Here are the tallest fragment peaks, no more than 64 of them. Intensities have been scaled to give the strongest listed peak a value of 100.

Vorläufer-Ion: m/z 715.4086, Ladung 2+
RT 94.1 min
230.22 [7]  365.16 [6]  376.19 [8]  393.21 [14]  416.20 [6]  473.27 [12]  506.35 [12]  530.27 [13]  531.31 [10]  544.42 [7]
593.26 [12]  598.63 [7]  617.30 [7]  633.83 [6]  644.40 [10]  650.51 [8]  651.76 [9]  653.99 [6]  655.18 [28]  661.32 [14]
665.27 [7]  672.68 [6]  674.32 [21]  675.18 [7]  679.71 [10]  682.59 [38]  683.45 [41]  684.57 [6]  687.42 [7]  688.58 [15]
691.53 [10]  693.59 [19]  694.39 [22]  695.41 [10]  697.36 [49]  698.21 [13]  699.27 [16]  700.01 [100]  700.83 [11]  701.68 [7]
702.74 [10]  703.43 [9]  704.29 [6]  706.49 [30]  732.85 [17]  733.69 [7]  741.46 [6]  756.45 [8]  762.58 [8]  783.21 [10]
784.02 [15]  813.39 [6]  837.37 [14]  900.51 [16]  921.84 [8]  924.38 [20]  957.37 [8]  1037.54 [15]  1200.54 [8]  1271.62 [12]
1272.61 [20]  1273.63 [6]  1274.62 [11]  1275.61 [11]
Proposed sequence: [+229.1629]-YLSYGSGPK[+229.1629] (confident, 99%)
Molecular formula: C61[13C]8H106N12[15N]2O18
Theoretical neutral mass: 1428.8019 Da
Cleavages seen: 8 of 8
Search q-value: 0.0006
Protein: Ubiquitin carboxyl-terminal hydrolase 25 (Usp25, P57080)
Measured neutral mass: 1428.803 Da
Fragment ions:
230.22 [7] [?]  365.16 [6] [a1]  376.19 [8] [y1]  393.21 [14] [b1]  416.20 [6] [?]  473.27 [12] [y2]  506.35 [12] [b2]  530.27 [13] [y3]  531.31 [10] [?]  544.42 [7] [?]
593.26 [12] [b3]  598.63 [7] [?]  617.30 [7] [y4]  633.83 [6] [?]  644.40 [10] [?]  650.51 [8] [?]  651.76 [9] [?]  653.99 [6] [?]  655.18 [28] [?]  661.32 [14] [?]
665.27 [7] [?]  672.68 [6] [?]  674.32 [21] [y5]  675.18 [7] [y5 isotope]  679.71 [10] [?]  682.59 [38] [?]  683.45 [41] [?]  684.57 [6] [?]  687.42 [7] [?]  688.58 [15] [?]
691.53 [10] [?]  693.59 [19] [?]  694.39 [22] [?]  695.41 [10] [?]  697.36 [49] [?]  698.21 [13] [?]  699.27 [16] [?]  700.01 [100] [?]  700.83 [11] [?]  701.68 [7] [?]
702.74 [10] [?]  703.43 [9] [?]  704.29 [6] [?]  706.49 [30] [precursor-H2O^2+]  732.85 [17] [?]  733.69 [7] [?]  741.46 [6] [?]  756.45 [8] [b4]  762.58 [8] [?]  783.21 [10] [?]
784.02 [15] [?]  813.39 [6] [b5]  837.37 [14] [y6]  900.51 [16] [b6]  921.84 [8] [?]  924.38 [20] [y7]  957.37 [8] [b7]  1037.54 [15] [y8]  1200.54 [8] [?]  1271.62 [12] [?]
1272.61 [20] [?]  1273.63 [6] [?]  1274.62 [11] [?]  1275.61 [11] [?]

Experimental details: Sample origin: Mus musculus. Digestion was done with trypsin. For these measurements the instrument was Orbitrap Fusion Lumos and fragmentation was done by CID. Fragment tolerance: 0.5 m/z.